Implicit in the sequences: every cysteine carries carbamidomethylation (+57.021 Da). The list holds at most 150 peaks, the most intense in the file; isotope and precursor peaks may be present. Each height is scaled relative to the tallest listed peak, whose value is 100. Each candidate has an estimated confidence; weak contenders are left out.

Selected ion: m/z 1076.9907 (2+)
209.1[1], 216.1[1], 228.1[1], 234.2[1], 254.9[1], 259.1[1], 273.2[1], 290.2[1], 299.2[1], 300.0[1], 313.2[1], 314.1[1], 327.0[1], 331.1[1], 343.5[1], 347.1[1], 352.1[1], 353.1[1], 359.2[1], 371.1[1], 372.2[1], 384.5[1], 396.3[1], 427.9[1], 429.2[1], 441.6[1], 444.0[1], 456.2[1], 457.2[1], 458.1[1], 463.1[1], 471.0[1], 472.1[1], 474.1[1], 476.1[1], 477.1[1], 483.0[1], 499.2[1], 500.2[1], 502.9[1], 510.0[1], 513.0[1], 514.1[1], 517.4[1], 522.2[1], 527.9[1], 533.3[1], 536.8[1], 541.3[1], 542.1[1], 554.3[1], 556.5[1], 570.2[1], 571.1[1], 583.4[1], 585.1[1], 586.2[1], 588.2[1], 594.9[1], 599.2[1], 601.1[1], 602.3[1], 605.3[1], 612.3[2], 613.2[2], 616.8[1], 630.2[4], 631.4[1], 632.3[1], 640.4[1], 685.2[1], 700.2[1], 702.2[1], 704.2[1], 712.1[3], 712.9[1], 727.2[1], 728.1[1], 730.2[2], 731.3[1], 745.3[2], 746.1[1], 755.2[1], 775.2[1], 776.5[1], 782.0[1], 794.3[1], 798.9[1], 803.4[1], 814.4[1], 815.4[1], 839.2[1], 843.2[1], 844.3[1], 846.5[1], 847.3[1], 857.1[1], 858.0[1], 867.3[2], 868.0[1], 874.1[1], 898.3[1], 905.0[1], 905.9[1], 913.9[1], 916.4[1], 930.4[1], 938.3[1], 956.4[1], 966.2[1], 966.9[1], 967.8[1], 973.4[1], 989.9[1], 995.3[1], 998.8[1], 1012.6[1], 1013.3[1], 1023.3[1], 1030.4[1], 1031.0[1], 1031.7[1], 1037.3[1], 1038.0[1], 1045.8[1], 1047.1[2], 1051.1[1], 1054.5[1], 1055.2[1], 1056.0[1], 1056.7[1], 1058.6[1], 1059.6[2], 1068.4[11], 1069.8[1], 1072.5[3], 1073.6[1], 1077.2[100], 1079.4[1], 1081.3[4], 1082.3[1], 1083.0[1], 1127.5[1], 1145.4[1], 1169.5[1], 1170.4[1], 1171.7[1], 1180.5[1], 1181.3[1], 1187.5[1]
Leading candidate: YYGGCEHVDVVEDIARDR (0.99)
Modified residues: only the fixed ones
Share of listed intensity explained: 18%
Bond coverage: 10 of 17
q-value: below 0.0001
From protein: Serine hydroxymethyltransferase (glyA, P39148)
Organism: Bacillus subtilis
Neutral mass: 2151.967 Da
Peak assignments: 290.2 (y2), 327.0 (b2), 429.2 (y3-NH3), 499.2 (y4-H2O), 500.2 (y4-NH3), 601.1 (b5), 602.3 (b5 M+1), 612.3 (y5-H2O), 630.2 (y5), 631.4 (y5 M+1), 702.2 (a6), 712.1 (b6-H2O), 730.2 (b6), 731.3 (b6 M+1), 745.3 (y6), 746.1 (y6 M+1), 839.2 (a7), 867.3 (b7), 913.9 (y16²⁺), 956.4 (y8-NH3), 973.4 (y8), 1054.5 (y9-H2O), 1072.5 (y9), 1073.6 (y9 M+1), 1081.3 (b9), 1082.3 (b9 M+1), 1169.5 (y10-H2O), 1170.4 (y10-NH3), 1180.5 (b10), 1181.3 (b10 M+1), 1187.5 (y10)

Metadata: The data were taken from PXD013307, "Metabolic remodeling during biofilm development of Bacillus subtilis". The origin of the sample is Bacillus subtilis subsp. subtilis NCIB 3610 = ATCC 6051 = DSM 10. Sample conditions: strain: NCIB 3610; material: pellicle biofilm cells; time: 28 h. Protease: trypsin. The technique used to fragment the peptides was HCD. MS2 resolution: low (0.5 m/z tolerance).